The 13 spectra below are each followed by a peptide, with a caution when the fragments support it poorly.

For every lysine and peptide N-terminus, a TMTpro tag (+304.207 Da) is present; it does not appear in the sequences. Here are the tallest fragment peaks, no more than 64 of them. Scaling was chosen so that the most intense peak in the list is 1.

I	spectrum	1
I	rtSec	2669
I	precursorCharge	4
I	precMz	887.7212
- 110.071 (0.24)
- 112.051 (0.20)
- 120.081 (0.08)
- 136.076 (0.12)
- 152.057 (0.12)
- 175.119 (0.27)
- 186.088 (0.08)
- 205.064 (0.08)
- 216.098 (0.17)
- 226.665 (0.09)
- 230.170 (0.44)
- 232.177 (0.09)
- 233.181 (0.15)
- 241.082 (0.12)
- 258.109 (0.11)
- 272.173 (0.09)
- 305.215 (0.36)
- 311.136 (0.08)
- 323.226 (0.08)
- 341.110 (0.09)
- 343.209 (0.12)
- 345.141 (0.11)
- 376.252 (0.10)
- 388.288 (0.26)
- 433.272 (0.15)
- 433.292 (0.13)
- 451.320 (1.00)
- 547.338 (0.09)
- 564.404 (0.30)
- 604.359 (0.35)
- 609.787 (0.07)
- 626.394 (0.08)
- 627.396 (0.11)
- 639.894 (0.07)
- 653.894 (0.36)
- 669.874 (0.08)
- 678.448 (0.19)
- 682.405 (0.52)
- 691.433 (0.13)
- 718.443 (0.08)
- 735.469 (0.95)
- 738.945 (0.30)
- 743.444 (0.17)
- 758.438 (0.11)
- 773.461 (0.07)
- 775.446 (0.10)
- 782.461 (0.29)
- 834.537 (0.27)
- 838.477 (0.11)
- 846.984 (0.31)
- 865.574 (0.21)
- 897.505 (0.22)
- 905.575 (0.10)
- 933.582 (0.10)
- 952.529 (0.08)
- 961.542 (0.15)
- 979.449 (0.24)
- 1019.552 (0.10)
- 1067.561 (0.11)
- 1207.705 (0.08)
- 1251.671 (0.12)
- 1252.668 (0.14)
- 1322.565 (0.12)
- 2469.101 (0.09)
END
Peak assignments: 451.320 -> y1, 735.469 -> y4, 682.405 -> b7²⁺, 305.215 -> whole tag, 653.894 -> b6²⁺, 604.359 -> b5²⁺, 846.984 -> b10²⁺, 564.404 -> y2, 738.945 -> b8²⁺, 782.461 -> b9²⁺, 834.537 -> y5, 897.505 -> b11²⁺, 865.574 -> b2, 678.448 -> y3, 216.098 -> internal SQ, 433.272 -> b1, 961.542 -> b12²⁺, 433.292 -> b2²⁺, 345.141 -> internal TQN(deam), 1067.561 -> b15-NH3²⁺, 258.109 -> internal QE, 838.477 -> b10-NH3²⁺, 775.446 -> internal KPMN, 905.575 -> y6, 547.338 -> b4²⁺, 205.064 -> internal GM(ox), 1207.705 -> b5, 718.443 -> y4-NH3, 952.529 -> b12-H2O²⁺, 773.461 -> b9-H2O²⁺
Ranked matches:
1. QKPMNVGLSETQN(deam)GGM(ox)SQEAVGNIK picked at isotope +1: 75%
2. QKPMNVGLSETQNGGM(ox)SQEAVGNIK picked at isotope +2: 10%
3. anything else: 15%

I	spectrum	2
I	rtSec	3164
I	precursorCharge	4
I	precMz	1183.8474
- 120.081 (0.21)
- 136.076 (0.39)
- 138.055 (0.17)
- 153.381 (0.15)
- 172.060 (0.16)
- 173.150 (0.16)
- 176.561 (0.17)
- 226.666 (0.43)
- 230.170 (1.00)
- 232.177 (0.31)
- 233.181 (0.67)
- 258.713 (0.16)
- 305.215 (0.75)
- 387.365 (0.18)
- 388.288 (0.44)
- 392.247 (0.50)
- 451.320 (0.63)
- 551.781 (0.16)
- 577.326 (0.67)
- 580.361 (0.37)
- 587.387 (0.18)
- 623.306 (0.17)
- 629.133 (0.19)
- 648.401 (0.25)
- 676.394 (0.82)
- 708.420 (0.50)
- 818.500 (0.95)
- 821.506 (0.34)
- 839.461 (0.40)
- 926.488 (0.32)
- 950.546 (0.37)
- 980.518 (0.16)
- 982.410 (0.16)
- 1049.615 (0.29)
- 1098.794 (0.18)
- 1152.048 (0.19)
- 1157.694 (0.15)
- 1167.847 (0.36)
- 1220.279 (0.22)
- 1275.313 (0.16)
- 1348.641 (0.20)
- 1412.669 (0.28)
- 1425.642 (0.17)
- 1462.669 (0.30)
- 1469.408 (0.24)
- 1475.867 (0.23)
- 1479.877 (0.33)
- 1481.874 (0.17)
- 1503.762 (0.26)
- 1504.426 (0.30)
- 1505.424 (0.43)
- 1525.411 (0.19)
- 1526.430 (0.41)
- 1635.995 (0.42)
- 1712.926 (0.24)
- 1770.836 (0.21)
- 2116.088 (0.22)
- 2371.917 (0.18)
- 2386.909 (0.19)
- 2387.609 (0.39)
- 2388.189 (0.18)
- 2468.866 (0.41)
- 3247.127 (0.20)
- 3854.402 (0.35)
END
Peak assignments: 818.500 -> y9²⁺, 676.394 -> b4, 305.215 -> whole tag, 577.326 -> b3, 451.320 -> y1, 708.420 -> y3, 392.247 -> b1, 1635.995 -> y9, 839.461 -> b5, 136.076 -> imm. Y, 950.546 -> y5, 580.361 -> y2, 821.506 -> y4, 926.488 -> b6, 1462.669 -> b11, 1049.615 -> y6, 648.401 -> a4, 1220.279 -> y29³⁺, 120.081 -> imm. F, 587.387 -> internal PGK, 1425.642 -> b25²⁺
Ranked matches:
1. SGQVYSFGCNDEGALGRDTSVEGSEM(ox)VPGKVELQEK picked at isotope +1: 90%
PTMs: oxidation on M26
Explained intensity: 44%
Order not fixed by the main ion series: G2-Q3, G8-D11, E12-E25, M26-V27, P28-K30

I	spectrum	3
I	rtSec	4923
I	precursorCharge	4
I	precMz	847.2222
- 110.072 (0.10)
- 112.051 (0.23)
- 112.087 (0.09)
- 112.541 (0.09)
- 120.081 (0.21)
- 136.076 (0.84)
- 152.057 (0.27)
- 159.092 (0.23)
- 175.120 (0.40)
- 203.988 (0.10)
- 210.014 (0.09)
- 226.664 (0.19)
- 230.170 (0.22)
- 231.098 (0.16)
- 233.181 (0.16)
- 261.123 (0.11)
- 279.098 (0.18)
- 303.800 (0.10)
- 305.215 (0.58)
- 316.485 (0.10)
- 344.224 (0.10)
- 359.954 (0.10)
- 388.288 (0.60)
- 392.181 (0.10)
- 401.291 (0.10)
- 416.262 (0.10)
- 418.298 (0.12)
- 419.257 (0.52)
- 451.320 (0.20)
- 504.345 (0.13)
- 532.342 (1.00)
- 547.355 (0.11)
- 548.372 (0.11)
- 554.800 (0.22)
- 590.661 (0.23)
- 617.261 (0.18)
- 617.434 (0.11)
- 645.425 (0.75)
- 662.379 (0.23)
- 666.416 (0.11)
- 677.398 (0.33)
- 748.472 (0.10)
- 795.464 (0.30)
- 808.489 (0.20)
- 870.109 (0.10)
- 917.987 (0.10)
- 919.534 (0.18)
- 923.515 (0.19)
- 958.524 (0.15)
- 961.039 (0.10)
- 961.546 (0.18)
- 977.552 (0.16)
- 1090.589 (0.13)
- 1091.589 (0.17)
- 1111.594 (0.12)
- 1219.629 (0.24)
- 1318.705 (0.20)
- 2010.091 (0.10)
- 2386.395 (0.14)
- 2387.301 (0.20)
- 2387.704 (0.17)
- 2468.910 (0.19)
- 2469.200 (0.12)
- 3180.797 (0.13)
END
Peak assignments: 532.342 -> b2, 136.076 -> imm. Y, 645.425 -> b3, 305.215 -> whole tag, 419.257 -> b1, 175.120 -> y1, 677.398 -> y5, 1219.629 -> y10, 662.379 -> internal DNK, 120.081 -> imm. F, 808.489 -> b4, 1318.705 -> y11, 923.515 -> b5, 961.546 -> y8, 279.098 -> internal YD, 1091.589 -> y9 M+1, 977.552 -> b12²⁺, 1090.589 -> y9, 504.345 -> a2, 617.434 -> a3, 547.355 -> internal NK, 401.291 -> y3, 392.181 -> internal IYD, 112.087 -> imm. R-NH3
Ranked matches:
1. NLIYDNADNKLALVEENGIFELLR picked at isotope +1: 98%
PTMs: only the fixed ones
Explained intensity: 53%
Order not fixed by the main ion series: N6-A12, N17-I19, F20-E21

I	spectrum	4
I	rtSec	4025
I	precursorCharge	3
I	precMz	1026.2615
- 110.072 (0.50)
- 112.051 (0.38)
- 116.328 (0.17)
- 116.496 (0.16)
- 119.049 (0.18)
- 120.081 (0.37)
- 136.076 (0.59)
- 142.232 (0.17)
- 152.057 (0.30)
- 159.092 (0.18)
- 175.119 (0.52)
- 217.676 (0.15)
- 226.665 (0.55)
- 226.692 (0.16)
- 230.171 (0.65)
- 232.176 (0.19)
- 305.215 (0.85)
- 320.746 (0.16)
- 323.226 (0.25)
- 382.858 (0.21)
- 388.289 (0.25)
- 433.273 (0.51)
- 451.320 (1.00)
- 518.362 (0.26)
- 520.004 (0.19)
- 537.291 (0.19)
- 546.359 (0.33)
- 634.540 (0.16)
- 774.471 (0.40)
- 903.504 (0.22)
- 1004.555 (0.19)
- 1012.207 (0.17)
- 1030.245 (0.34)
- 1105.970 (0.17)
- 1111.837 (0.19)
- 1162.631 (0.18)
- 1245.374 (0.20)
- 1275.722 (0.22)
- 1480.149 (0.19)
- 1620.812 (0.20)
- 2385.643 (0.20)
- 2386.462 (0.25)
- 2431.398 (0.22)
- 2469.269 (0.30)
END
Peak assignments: 451.320 -> y1, 305.215 -> whole tag, 433.273 -> b1, 774.471 -> b4, 546.359 -> b2, 518.362 -> a2, 1275.722 -> b9, 903.504 -> b5, 1004.555 -> b6, 1162.631 -> b8, 159.092 -> imm. W
Ranked matches:
1. QLLDETSAITLTSTWKEVK picked at isotope +1: 90%
PTMs: only the fixed ones
Explained intensity: 33%
Order not fixed by the main ion series: L3-D4, S7-A8, T10-V18

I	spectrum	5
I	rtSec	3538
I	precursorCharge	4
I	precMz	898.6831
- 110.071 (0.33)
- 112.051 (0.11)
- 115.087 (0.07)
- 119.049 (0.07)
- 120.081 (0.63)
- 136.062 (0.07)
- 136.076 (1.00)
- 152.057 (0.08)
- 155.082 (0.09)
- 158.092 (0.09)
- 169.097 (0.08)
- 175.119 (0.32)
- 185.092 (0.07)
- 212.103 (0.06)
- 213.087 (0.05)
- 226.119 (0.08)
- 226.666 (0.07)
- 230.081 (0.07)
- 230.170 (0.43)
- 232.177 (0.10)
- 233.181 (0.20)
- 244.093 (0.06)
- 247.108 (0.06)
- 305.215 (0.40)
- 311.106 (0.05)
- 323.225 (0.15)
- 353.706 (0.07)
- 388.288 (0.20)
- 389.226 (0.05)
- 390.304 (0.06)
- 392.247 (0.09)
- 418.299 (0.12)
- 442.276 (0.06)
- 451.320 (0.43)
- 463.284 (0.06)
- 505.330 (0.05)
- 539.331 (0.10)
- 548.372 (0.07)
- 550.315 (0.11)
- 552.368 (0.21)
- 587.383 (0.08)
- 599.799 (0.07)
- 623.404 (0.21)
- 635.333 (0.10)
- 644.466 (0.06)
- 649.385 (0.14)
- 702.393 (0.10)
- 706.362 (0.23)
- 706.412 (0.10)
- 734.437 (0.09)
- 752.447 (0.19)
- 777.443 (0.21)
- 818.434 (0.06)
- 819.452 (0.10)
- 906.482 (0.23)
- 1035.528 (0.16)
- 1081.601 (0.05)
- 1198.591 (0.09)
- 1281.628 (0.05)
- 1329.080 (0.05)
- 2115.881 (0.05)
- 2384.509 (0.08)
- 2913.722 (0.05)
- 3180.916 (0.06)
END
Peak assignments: 136.076 -> imm. Y, 120.081 -> imm. F, 451.320 -> y1, 305.215 -> whole tag, 906.482 -> b7, 552.368 -> y2, 777.443 -> b6, 623.404 -> y3, 752.447 -> y4, 1035.528 -> b8, 649.385 -> b4, 550.315 -> b3, 706.412 -> b5, 734.437 -> y4-H2O, 1198.591 -> b9, 392.247 -> b1, 463.284 -> b2, 244.093 -> internal DQ, 311.106 -> internal YM(ox), 1281.628 -> b10-CH4SO
Ranked matches:
1. SASVGAEEYM(ox)YDQTSSGTFQYTLEATK picked at isotope +3: 80%
2. SASVGAEEYM(ox)YDQTSSGTFQ(deam)YTLEATK picked at isotope +2: 10%
3. SASVGAEEYM(ox)YDQ(deam)TSSGTFQYTLEATK picked at isotope +2: 10%

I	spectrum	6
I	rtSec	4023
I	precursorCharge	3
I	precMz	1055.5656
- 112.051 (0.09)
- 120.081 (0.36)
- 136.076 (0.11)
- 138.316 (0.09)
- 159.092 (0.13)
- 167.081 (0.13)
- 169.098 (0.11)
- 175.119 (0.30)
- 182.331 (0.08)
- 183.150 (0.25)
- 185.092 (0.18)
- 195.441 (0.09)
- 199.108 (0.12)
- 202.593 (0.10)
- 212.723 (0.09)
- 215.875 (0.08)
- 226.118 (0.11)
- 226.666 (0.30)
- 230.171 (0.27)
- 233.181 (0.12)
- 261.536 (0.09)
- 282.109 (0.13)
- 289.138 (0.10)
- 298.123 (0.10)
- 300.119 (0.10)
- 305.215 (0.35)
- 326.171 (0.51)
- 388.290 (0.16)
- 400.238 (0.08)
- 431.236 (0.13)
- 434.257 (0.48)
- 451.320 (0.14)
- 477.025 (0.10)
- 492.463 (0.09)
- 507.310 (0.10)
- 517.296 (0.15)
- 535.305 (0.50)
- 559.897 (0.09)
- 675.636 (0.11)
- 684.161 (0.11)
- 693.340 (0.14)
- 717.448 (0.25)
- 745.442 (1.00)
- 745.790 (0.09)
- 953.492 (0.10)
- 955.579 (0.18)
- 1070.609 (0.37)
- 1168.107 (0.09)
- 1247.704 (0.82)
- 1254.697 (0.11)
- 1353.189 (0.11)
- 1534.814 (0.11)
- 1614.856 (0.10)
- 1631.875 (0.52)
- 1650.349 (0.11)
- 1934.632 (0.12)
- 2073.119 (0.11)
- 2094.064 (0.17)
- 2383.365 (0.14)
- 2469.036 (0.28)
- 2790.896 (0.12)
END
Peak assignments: 745.442 -> b4, 1247.704 -> y8, 1631.875 -> y11, 326.171 -> internal PID, 535.305 -> b2, 434.257 -> b1, 1070.609 -> b7, 120.081 -> imm. F, 305.215 -> whole tag, 175.119 -> y1, 717.448 -> a4, 185.092 -> internal PS, 955.579 -> b6, 2094.064 -> y15, 517.296 -> b2-H2O, 431.236 -> y3, 159.092 -> imm. W, 167.081 -> internal PS-H2O, 282.109 -> internal DPS-H2O, 199.108 -> internal TP, 169.098 -> internal PA, 1254.697 -> b9, 1614.856 -> y11-NH3, 507.310 -> a2, 300.119 -> internal DPS
Ranked matches:
1. ETPLPIDPSMFPTWPAKSEQQR picked at isotope +1: 99%
PTMs: only the fixed ones
Explained intensity: 62%
Order not fixed by the main ion series: P3-L4, P5-I6, P8-S9, M10-F11, P12-W14, P15-E19

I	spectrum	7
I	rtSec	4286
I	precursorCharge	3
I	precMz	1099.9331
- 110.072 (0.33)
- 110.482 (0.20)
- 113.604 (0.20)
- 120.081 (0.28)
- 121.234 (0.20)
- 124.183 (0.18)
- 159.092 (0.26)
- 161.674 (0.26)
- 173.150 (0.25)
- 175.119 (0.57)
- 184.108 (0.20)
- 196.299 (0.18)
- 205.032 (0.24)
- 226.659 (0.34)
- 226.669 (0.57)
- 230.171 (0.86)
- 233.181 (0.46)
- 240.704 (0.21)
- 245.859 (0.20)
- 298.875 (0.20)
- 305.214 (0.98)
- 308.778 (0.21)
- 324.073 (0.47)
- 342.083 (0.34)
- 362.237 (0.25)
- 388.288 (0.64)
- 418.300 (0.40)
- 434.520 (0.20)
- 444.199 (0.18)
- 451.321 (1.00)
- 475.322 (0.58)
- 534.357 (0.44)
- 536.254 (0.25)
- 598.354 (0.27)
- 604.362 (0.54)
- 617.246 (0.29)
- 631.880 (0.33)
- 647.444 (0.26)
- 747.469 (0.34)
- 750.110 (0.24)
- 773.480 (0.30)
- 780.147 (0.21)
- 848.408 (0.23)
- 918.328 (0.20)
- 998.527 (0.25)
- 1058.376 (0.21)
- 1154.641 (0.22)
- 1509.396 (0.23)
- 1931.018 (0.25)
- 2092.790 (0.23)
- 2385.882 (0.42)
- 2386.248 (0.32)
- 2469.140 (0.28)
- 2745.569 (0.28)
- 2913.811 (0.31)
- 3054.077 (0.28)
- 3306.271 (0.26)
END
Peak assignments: 451.321 -> y1, 305.214 -> whole tag, 475.322 -> b2, 604.362 -> b3, 534.357 -> y2-CH4SO, 631.880 -> b6²⁺, 773.480 -> b9²⁺, 120.081 -> imm. F, 598.354 -> y2, 647.444 -> y3-CH4SO, 362.237 -> b1
Ranked matches:
1. GLEPEKIIGATDSCGDLMFLM(ox)K picked at isotope +1: 85%
2. anything else: 15%
PTMs: oxidation on M21
Explained intensity: 28%
Order not fixed by the main ion series: P4-K6, I7-G9, A10-L20

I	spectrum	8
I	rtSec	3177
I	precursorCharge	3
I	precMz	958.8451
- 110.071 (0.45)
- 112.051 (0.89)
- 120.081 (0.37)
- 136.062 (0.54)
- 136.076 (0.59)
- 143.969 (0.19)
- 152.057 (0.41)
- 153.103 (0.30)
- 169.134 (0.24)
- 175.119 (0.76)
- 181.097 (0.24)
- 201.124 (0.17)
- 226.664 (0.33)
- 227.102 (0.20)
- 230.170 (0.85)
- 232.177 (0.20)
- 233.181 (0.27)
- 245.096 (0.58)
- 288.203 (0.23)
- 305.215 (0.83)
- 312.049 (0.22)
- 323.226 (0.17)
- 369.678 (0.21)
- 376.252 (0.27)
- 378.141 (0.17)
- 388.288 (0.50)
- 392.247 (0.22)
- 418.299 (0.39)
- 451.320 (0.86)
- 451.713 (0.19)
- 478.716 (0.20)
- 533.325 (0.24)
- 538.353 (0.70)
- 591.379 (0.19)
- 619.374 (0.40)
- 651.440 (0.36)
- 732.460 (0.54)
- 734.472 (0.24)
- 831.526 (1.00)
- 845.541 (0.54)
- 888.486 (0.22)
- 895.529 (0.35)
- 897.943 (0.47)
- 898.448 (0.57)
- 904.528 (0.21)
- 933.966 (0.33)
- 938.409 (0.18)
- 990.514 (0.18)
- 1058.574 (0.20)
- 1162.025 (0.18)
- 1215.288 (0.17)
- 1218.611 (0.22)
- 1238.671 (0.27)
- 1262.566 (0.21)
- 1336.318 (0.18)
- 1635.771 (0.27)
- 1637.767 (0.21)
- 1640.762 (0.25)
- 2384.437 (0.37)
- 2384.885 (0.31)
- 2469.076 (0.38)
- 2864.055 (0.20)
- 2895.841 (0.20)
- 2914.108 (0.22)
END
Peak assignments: 831.526 -> y5-CH4SO, 451.320 -> y1, 305.215 -> whole tag, 538.353 -> y2, 136.076 -> imm. Y, 898.448 -> b13²⁺ M+1, 897.943 -> b13²⁺, 418.299 -> b1, 651.440 -> y3, 895.529 -> y5, 1238.671 -> b8, 734.472 -> y4-CH4SO, 533.325 -> b2, 1058.574 -> b7-NH3
Ranked matches:
1. LDVRDTAYPETNDAIPM(ox)ISK picked at isotope +1: 60%
2. LDVRDTAYPETN(deam)DAIPM(ox)ISK: 30%

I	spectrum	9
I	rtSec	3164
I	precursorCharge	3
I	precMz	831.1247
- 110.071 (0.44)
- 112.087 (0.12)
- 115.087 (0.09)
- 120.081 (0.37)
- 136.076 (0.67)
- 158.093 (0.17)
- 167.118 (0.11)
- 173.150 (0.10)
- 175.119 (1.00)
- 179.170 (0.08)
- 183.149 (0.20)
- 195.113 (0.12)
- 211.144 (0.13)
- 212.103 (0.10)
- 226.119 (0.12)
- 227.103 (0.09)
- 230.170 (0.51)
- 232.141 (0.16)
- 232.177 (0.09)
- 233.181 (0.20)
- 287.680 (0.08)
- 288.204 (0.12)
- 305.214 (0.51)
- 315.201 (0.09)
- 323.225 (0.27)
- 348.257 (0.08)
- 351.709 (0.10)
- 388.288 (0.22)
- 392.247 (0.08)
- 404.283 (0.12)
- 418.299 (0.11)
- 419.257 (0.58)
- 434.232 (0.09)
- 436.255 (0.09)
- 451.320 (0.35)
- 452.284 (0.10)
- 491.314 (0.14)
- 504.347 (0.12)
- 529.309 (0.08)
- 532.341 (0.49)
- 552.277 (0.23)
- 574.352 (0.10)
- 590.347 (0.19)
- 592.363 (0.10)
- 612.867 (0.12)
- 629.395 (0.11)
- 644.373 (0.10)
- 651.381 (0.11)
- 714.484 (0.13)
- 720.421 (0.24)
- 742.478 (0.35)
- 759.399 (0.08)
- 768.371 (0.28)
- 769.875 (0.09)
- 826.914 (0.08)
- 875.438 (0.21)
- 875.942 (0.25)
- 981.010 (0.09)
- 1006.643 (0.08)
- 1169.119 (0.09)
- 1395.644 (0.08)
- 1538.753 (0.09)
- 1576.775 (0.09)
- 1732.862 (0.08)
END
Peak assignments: 175.119 -> y1, 136.076 -> imm. Y, 419.257 -> b1, 305.214 -> whole tag, 532.341 -> b2, 742.478 -> b4, 768.371 -> y6, 875.942 -> y16²⁺ M+1, 875.438 -> y16²⁺, 158.093 -> y1-NH3, 714.484 -> a4, 112.087 -> imm. R-NH3, 504.347 -> a2, 629.395 -> b3, 1538.753 -> y14-NH3, 769.875 -> y14-NH3²⁺, 826.914 -> y15²⁺, 1732.862 -> y16-NH3
Ranked matches:
1. NLPLPPPPPPR(me)GGDLMAYDR: 35%
2. anything else: 65%

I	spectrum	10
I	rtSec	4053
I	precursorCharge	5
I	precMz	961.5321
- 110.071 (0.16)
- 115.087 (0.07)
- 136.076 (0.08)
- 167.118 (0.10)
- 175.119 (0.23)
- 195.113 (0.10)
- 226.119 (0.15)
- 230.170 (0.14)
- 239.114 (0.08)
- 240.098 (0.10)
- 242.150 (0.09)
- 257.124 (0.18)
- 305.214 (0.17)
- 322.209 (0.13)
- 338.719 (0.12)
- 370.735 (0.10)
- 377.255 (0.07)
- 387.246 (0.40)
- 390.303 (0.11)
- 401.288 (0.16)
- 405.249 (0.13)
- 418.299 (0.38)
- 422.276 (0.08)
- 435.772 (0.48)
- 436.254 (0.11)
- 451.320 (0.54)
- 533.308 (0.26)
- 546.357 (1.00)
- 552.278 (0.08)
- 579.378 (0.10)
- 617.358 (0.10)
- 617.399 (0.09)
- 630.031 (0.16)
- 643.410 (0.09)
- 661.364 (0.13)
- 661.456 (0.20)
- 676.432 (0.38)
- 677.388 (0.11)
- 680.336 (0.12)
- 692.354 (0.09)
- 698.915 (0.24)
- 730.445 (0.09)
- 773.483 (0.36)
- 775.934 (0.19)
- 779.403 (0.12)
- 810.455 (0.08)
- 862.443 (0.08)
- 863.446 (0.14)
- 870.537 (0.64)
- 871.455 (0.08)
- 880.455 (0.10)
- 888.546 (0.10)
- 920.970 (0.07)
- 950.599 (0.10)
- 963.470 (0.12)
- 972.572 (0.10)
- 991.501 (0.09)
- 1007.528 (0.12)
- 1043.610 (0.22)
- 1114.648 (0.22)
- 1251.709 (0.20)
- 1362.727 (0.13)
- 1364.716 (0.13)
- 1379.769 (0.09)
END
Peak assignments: 546.357 -> b2, 870.537 -> y5, 451.320 -> y1, 435.772 -> y5²⁺, 387.246 -> y4²⁺, 418.299 -> b1, 676.432 -> y3, 773.483 -> y4, 533.308 -> internal PPPLQ, 257.124 -> internal QQ, 305.214 -> whole tag, 226.119 -> internal QP, 405.249 -> internal PPPL, 661.364 -> internal PPPLQQ, 680.336 -> internal PPTQQQ, 338.719 -> y3²⁺, 436.254 -> internal PPLQ, 390.303 -> a1, 950.599 -> b6, 195.113 -> internal PP, 579.378 -> y2, 167.118 -> internal PP-CO, 242.150 -> internal LQ, 643.410 -> b3, 552.278 -> internal PPTQQ
Ranked matches:
1. LQPPPLQQMPQPPTQQQVTILQQPPPLQAM(ox)QQPPPQK picked at isotope +3: 40%
2. LQPPPLQQM(ox)PQPPTQQQVTILQQPPPLQAMQQPPPQK picked at isotope +3: 40%
3. anything else: 20%

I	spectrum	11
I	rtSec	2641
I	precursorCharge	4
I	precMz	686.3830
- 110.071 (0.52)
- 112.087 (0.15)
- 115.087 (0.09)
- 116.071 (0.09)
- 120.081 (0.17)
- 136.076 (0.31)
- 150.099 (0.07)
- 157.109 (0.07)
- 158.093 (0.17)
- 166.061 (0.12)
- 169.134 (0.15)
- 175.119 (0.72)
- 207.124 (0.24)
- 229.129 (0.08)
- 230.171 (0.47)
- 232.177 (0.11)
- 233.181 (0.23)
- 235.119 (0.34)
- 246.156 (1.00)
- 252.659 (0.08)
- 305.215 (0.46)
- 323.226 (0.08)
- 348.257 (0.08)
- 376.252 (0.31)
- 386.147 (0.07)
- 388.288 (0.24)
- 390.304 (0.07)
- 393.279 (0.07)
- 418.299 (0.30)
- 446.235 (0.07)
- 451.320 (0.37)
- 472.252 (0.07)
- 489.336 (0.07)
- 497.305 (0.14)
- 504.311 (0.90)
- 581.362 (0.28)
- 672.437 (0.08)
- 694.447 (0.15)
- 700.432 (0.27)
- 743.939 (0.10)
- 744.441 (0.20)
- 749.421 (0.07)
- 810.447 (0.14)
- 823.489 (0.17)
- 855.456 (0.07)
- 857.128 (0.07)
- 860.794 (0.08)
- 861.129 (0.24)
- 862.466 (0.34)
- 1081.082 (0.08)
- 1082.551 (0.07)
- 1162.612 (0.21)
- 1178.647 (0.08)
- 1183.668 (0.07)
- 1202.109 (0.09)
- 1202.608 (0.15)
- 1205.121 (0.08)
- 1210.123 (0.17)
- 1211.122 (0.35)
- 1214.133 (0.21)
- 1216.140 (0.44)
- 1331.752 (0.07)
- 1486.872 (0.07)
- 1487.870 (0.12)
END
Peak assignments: 246.156 -> y2, 175.119 -> y1, 305.215 -> whole tag, 136.076 -> imm. Y, 418.299 -> b1, 581.362 -> b2, 1162.612 -> y16²⁺, 823.489 -> b4, 158.093 -> y1-NH3, 694.447 -> b3, 112.087 -> imm. R-NH3, 229.129 -> y2-NH3, 1081.082 -> y15²⁺, 390.304 -> a1, 446.235 -> y4, 157.109 -> y1-H2O
Ranked matches:
1. LYLEQLRQQEEEKAEAR picked at isotope +1: 90%
PTMs: only the fixed ones
Explained intensity: 33%
Order not fixed by the main ion series: Q5-K13, A14-E15

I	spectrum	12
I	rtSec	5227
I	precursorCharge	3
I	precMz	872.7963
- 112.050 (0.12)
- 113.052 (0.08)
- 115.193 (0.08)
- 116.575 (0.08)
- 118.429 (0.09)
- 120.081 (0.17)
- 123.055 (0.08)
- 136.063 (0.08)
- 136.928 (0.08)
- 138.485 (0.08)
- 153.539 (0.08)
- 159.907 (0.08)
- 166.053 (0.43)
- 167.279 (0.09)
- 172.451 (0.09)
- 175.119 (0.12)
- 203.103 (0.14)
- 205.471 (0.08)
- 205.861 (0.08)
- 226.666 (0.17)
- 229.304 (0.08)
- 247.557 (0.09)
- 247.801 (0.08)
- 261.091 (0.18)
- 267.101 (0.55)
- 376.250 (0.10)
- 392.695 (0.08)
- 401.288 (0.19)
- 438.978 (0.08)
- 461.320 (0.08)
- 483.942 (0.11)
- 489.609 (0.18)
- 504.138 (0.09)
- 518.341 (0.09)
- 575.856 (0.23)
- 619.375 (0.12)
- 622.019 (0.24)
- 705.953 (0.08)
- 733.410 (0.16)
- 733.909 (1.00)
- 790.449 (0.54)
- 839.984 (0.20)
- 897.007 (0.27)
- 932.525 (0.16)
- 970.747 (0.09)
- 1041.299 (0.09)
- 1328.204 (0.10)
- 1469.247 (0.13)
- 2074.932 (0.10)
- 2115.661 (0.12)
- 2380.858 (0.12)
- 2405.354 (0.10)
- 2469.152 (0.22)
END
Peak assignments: 733.909 -> b8²⁺, 267.101 -> y2, 790.449 -> b9²⁺, 166.053 -> y1, 897.007 -> b11²⁺, 575.856 -> b5²⁺, 839.984 -> b10²⁺, 261.091 -> internal ME, 932.525 -> b12²⁺, 203.103 -> y2-CH4SO, 619.375 -> b6²⁺, 376.250 -> b1, 518.341 -> b4²⁺, 461.320 -> b3²⁺
Ranked matches:
1. ALKNN(deam)SNDIVNAIMELTM(ox): 85%
2. ALKN(deam)NSNDIVNAIMELTM(ox): 10%
PTMs: deamidation on N5 and oxidation on M18
Explained intensity: 49%
Order not fixed by the main ion series: L2-K3, N7-D8, I13-L16

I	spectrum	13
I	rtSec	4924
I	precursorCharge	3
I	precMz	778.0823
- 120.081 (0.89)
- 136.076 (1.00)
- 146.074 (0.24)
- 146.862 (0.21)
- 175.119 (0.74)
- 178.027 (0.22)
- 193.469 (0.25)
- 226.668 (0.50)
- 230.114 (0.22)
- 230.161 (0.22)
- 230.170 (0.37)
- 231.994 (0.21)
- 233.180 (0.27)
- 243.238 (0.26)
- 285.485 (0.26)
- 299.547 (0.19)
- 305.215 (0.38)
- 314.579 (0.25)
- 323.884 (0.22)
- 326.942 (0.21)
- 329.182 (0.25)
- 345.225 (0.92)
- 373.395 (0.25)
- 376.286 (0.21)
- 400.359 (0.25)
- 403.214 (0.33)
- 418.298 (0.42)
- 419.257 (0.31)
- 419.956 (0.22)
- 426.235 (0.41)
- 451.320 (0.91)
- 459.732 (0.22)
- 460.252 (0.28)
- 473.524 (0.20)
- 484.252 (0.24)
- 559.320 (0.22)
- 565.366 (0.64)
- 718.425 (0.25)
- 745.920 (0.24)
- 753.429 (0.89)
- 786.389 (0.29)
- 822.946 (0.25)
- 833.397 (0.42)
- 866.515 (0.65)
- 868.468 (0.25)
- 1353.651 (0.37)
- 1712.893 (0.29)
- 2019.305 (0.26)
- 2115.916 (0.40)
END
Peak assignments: 136.076 -> imm. Y, 345.225 -> y3, 120.081 -> imm. F, 753.429 -> b4, 175.119 -> y1, 866.515 -> b5, 565.366 -> b2, 418.298 -> b1, 305.215 -> whole tag, 1353.651 -> y12, 460.252 -> y4, 559.320 -> y5
Ranked matches:
1. IFMGLIPYDQSGFVN(deam)GIR: 98%
PTMs: deamidation on N15
Explained intensity: 41%
Order not fixed by the main ion series: M3-G4, P7-F13, G16-I17

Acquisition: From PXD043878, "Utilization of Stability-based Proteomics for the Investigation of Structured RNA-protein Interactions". The sample material stems from Homo sapiens. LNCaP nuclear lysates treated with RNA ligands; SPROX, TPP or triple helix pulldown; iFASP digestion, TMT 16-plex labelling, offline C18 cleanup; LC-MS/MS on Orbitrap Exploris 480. Sample conditions: strain: LNCaP; material: nuclear lysate. Cleaved with trypsin. The mass spectrometer used was Orbitrap Exploris 480, with HCD as the fragmentation method.